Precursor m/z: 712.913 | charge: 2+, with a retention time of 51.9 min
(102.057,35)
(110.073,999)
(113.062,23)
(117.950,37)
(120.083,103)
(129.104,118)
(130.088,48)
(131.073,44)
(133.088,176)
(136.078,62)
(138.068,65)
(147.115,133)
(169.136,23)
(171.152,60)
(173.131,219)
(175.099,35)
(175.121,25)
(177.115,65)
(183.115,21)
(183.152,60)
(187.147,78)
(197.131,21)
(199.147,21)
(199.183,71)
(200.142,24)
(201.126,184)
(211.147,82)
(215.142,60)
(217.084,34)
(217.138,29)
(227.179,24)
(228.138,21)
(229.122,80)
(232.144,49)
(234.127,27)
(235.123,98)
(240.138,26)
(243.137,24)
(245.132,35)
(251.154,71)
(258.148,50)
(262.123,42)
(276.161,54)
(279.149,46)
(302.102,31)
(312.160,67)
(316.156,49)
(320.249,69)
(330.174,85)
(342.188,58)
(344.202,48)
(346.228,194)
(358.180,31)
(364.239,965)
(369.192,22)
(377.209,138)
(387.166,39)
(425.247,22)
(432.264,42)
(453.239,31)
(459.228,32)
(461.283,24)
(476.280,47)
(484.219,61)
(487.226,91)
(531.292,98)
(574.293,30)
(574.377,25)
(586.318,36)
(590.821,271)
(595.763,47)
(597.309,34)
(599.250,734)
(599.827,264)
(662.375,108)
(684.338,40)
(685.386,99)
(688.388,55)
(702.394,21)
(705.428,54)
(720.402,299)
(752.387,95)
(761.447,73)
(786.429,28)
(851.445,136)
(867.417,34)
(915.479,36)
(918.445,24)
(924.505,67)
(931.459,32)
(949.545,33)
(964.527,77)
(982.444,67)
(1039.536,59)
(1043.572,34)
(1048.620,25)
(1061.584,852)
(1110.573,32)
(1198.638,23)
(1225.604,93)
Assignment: LLHPIMPFVTEK 99%
Formula: C68H109N15O16S
Monoisotopic mass: 1423.7897 Da
Precursor neutral mass: 1423.811 Da
Fragment assignments: Imm-E (102.057); Imm-H (110.073); Imm-F (120.083); y1-H2O (129.104); y1-NH3 (130.088); y1 (147.115); internal-VT-CO (173.131); internal-VT-H2O (183.115); internal-PI-CO (183.152); a2 (199.183); internal-VT (201.126); internal-PI (211.147); internal-PF-CO (217.138); b2 (227.179); internal-HP (235.123); internal-PF (245.132); internal-LH (251.154); y2-H2O (258.148); y2 (276.161); internal-PIM (342.188); internal-PFV (344.202); b3-H2O (346.228); b3 (364.239); y3 (377.209); y4 (476.280); y9²⁺ (531.292); internal-PFVTE (574.293); b5 (574.377); internal-PIMPF (586.318); y10-H2O²⁺ (590.821); y10²⁺ (599.827); internal-PIMPFV (685.386); y6-H2O (702.394); b6 (705.428); y6 (720.402); y7 (851.445); b8 (949.545); y8 (964.527); y9-H2O (1043.572); b9 (1048.620); y9 (1061.584); y10 (1198.638)

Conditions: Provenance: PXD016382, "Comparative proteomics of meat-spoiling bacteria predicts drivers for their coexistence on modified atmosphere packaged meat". The sample: material: bacterial cells; medium: meat simulation medium; time: exponential growth phase. Cleavage enzyme: trypsin. MS2 spectra: HCD, acquired on Q Exactive HF-X.